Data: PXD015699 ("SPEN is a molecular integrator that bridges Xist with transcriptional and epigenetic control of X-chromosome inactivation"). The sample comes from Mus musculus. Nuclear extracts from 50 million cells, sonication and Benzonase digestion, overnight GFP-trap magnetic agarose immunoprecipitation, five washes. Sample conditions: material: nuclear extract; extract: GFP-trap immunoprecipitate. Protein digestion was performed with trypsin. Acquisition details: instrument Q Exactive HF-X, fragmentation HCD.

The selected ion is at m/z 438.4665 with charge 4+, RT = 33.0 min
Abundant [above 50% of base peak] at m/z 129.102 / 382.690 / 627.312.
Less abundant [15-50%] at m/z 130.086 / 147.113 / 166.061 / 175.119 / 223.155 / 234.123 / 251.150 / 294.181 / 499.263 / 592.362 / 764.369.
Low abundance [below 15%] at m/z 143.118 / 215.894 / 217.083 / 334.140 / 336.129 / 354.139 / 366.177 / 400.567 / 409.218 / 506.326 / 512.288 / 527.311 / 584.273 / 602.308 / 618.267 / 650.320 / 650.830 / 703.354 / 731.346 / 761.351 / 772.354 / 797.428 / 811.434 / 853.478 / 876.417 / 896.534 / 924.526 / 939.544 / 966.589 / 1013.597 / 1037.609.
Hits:
1. SEHPPLCGRDHLSFR: 0.90
Chemical formula: C75H115N25O22S; Calculated monoisotopic mass: 1749.8369 Da; Matched intensity: 10%; Source protein: Splicing factor 3B subunit 3 (Sf3b3, Q921M3); Position in protein: 1150-1164; Protein's organism: Mus musculus; Order not fixed by the main ion series: S1-E2, L6-L12, S13-F14
Labelled peaks: y1 (175.12) | y3 (409.22) | b2 (217.08) | y11++ (650.83) | b3 (354.14) | b3-H2O (336.13) | y10++ (602.31)